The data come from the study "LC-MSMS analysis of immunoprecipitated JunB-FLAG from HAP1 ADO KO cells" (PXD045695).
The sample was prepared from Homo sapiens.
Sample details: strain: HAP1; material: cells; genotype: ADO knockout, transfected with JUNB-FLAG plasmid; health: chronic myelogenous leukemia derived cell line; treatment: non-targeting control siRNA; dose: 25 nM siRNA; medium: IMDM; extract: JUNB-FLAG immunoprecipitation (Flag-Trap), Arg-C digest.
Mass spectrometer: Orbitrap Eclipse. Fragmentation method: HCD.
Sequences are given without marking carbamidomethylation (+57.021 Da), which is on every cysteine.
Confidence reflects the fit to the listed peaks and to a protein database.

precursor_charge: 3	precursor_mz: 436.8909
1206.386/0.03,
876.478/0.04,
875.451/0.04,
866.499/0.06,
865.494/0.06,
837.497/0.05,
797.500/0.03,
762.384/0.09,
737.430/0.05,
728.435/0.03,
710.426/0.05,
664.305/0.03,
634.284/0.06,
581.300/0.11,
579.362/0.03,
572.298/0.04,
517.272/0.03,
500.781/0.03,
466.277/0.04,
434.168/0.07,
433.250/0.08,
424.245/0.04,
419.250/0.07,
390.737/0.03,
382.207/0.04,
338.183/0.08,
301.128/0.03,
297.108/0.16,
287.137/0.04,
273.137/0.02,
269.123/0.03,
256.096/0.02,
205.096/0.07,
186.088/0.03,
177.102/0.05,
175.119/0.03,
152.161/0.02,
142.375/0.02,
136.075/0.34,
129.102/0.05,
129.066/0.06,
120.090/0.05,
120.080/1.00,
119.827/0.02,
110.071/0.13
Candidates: {"FGAGTLKSLHYD": "99%"}
Formula: C60H89N15O18
Theoretical neutral mass: 1307.6510 Da
Precursor error: -0.1 ppm
Cleavages seen: 8 of 11
Protein: Rab-like protein 3 (RABL3, Q5HYI8)
Precursor neutral mass: 1307.651 Da
Residues whose order the peaks leave open: G4-T5, S8-L9, Y11-D12
Fragment matches: 120.080 [imm F] | 136.075 [imm Y] | 297.108 [y2] | 110.071 [imm H] | 581.300 [y11^2] | 762.384 [y6] | 338.183 [internal SLH] | 434.168 [y3] | 205.096 [b2] | 634.284 [y5] | 129.066 [internal GA] | 177.102 [a2] | 287.137 [internal GAGT] | 466.277 [internal KSLH] | 875.451 [y7] | 572.298 [y11-H2O^2] | 517.272 [y9^2] | 301.128 [internal HY] | 186.088 [internal GAG] | 273.137 [internal HY-CO]